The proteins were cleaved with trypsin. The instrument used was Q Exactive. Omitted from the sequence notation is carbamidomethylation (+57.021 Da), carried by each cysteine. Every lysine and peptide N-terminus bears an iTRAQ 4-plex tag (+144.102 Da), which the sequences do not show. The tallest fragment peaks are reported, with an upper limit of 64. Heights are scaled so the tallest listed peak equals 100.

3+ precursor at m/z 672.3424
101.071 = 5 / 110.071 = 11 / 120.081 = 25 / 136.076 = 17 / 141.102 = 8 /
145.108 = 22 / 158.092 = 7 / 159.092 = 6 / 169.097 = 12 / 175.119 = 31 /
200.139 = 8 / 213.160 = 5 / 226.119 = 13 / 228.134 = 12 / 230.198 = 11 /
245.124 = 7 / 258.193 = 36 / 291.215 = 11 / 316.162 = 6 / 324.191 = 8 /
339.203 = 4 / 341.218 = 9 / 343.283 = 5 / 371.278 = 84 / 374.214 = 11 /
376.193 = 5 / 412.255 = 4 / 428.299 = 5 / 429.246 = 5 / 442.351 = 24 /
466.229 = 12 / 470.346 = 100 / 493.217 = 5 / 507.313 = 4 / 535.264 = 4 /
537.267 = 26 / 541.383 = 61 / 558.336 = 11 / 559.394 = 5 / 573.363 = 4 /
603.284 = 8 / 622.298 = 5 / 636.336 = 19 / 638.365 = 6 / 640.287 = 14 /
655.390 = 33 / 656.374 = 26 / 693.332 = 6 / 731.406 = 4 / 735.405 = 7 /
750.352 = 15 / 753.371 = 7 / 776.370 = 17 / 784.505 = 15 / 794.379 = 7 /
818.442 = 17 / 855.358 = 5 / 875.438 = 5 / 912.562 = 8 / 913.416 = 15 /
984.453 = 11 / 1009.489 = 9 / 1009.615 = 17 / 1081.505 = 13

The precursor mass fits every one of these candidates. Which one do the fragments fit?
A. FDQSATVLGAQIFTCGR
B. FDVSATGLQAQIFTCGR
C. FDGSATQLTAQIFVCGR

FDQSATVLGAQIFTCGR, option A. Looking at matched b and y ions, we get 9 for A, 4 for B and 3 for C.

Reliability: very high, 99%
Peak annotations:
175.119 → y1
493.217 → y4
640.287 → y5
753.371 → y6
1009.489 → y9
535.264 → b3
622.298 → b4
693.332 → b5
794.379 → b6
158.092 → y1-NH3
776.370 → b6-H2O
875.438 → b7-H2O
101.071 → imm. Q
120.081 → imm. F
145.108 → intact tag